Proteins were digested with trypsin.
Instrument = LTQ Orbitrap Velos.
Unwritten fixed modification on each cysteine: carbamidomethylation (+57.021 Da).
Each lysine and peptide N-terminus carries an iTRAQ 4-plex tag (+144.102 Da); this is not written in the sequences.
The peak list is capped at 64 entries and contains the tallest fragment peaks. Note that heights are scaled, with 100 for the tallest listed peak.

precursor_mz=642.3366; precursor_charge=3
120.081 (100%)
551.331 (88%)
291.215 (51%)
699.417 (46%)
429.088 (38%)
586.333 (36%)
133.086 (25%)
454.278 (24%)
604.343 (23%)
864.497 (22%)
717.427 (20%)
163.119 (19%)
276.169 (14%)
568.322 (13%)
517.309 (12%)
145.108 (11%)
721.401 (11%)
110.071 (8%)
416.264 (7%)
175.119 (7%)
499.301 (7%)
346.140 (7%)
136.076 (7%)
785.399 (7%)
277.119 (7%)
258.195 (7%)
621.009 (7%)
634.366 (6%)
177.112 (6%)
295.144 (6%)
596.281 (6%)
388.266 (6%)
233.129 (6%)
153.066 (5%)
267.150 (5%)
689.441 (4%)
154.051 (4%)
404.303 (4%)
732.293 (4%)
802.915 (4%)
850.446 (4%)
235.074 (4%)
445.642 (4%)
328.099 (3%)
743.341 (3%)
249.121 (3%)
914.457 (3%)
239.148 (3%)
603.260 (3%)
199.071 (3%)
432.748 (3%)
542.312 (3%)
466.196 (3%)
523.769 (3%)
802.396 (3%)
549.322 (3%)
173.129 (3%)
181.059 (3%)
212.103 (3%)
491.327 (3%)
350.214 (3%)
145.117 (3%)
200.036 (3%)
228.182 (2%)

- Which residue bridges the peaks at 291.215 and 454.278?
  For a gap of 163.063, the match is tyrosine (Y), with residue mass 163.063.

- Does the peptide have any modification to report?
  Yes, this peptide has oxidation on M11.

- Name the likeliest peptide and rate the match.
  ISATSIFFESM(+15.99)PYK
Chance of being right: 99%
Not ruled out: n/a

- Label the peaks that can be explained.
  imm(F) at 120.081; imm(Y) at 136.076; whole tag at 145.108; SM(+15.99) internal at 235.074; FE-CO internal at 249.121; b1 at 258.195; FF-CO internal at 267.150; y3++ at 276.169; FE internal at 277.119; y1 at 291.215; FF internal at 295.144; a3 at 388.266; b3 at 416.264; y2 at 454.278; b4-H2O at 499.301; b4 at 517.309; y3 at 551.331; b5-H2O at 586.333; y8-NH3++ at 596.281; b5 at 604.343; p-CH4SO+++ at 621.009; y4-CH4SO at 634.366; b6-H2O at 699.417; b6 at 717.427; y5-CH4SO at 721.401; y5 at 785.399; y6-CH4SO at 850.446; b7 at 864.497

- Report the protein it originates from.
  Serine hydroxymethyltransferase, cytosolic (SHMT1, P34896), residues 160 to 173; the same sequence is also encoded elsewhere (other genes: 1).

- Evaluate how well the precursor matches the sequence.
  Taking 642.3371 as the calculated m/z, the error equals -0.8 ppm.

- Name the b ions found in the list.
  b1, b3, b4, b5, b6 and b7.

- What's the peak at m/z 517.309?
  m/z 517.309 = b4; the first 4 residues (ISAT), charge 1+.